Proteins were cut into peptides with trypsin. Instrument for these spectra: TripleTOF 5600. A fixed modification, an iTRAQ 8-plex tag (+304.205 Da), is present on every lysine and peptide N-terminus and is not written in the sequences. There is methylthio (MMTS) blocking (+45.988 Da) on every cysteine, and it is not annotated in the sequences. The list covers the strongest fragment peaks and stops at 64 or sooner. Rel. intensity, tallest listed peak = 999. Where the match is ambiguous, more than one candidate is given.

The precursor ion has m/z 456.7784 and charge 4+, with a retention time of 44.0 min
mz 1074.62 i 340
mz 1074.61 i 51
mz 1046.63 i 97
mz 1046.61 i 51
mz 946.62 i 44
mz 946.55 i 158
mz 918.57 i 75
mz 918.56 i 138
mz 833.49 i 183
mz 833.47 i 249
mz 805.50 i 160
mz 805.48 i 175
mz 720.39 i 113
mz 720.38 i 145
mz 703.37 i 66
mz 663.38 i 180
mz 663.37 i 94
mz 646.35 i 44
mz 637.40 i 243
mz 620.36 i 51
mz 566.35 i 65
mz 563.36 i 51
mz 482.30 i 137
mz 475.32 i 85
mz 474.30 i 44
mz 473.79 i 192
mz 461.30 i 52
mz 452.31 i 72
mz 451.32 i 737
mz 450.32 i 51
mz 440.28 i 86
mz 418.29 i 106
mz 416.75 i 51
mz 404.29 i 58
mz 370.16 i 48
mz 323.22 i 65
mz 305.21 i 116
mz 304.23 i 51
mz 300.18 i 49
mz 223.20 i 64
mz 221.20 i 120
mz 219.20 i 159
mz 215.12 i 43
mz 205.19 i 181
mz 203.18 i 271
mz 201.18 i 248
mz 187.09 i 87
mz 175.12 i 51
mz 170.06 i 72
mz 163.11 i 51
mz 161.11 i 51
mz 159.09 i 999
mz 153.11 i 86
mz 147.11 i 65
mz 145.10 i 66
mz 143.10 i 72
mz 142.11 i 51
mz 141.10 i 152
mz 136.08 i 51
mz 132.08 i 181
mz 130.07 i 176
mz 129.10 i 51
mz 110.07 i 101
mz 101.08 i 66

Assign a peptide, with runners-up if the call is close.
* RSDGLLQLWK - 99%

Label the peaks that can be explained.
immonium W 159.09, y1 451.32, b7 1074.62, b5 833.47, y2 637.40, b6++ 473.79, b3 663.38, a5 805.48, b6 946.55, whole tag 305.21, b4 720.39, a7 1046.63, a6 918.57, b4-NH3 703.37, y2-NH3 620.36, b3-NH3 646.35

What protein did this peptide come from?
Pleckstrin homology-like domain family A member 1 (PHLDA1, Q8WV24), residues 159 to 168.

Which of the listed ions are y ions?
y1 and y2.

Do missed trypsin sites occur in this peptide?
n = 1; after R1.